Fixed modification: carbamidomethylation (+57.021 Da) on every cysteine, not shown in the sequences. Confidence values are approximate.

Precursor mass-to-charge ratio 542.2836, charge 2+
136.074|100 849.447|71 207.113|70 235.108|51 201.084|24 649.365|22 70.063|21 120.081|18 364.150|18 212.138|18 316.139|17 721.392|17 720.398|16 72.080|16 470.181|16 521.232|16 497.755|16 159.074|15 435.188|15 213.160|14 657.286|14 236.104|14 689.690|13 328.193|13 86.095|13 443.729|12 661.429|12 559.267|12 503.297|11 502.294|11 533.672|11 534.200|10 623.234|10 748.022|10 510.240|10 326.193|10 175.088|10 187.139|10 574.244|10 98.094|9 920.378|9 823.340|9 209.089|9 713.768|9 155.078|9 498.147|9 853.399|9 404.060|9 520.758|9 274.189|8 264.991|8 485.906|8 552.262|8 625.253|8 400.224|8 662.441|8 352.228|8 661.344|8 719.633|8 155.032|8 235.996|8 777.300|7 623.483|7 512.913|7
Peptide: YAEAFDIVR
Conf.: 90%
Other possibilities: nothing close
Mods: none; Monoisotopic mass: 1082.5397 Da; Mass error: +12.0 ppm; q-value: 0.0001; Taxon: Haloferax mediterranei; Neutral mass: 1082.553 Da
Ions assigned: imm V (72.080); imm L/I (86.095); imm F (120.081); imm Y (136.074); a(2) (207.113); int(IV) (213.160); b(2) (235.108); y(2) (274.189); b(3) (364.150); b(4) (435.188); y(4) (502.294); y(5) (649.365); y(6) (720.398); y(7) (849.447)

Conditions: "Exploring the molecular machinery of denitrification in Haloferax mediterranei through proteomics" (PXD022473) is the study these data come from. Organism(s): Haloferax mediterranei ATCC 33500. Conditions of this sample: strain: R-4 (ATCC 33500); material: membrane fraction (detergent micelles); genotype: wild type; treatment: anaerobic with 50 mM nitrate (denitrifying); time: 6 days anaerobic incubation; medium: 20% salt water with 0.5% yeast extract; extract: Triton X-100 solubilised membrane proteins; method: reversed-phase peptide LC, positive ESI QTOF, Auto MS/MS. Cleavage enzyme: trypsin. Fragmentation technique: CID.